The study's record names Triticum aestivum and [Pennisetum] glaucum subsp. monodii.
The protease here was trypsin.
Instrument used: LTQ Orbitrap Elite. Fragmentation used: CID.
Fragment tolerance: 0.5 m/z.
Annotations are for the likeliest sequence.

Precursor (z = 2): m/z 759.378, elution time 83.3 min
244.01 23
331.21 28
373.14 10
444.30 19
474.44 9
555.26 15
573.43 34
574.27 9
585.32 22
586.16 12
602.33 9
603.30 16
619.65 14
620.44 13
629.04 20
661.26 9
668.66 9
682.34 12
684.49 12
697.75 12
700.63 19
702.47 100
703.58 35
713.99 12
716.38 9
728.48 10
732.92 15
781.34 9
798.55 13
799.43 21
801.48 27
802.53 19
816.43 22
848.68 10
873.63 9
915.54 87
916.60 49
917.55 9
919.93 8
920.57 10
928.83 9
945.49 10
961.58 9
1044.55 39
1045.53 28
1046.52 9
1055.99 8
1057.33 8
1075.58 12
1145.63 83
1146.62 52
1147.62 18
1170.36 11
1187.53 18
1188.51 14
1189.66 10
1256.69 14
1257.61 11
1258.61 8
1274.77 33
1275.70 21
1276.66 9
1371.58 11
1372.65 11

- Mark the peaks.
  y3 +ALK = 331.21, y4 +I = 444.30, y5 +E = 573.43, y6 +E = 702.47, y7 +V = 801.48, y8 +N = 915.54, y9 +E = 1044.55, y10 +T = 1145.63, y11 +E = 1274.77, b2 +GW = 244.01, b3 +E = 373.14, b5 +TE = 603.30, b7 +NV = 816.43, b8 +E = 945.49, b10 +EI = 1187.53, b12 +AL = 1371.58, y11-H2O = 1256.69, b5-H2O = 585.32, b7-NH3 = 799.43, y5 isotope = 574.27, y6 isotope = 703.58, y8 isotope = 916.60, y9 isotope = 1045.53, y10 isotope = 1146.62, b10 isotope = 1188.51, y11 isotope = 1275.70, b12 isotope = 1372.65

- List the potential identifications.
  GWETENVEEIALK (99%)

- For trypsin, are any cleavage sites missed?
  No.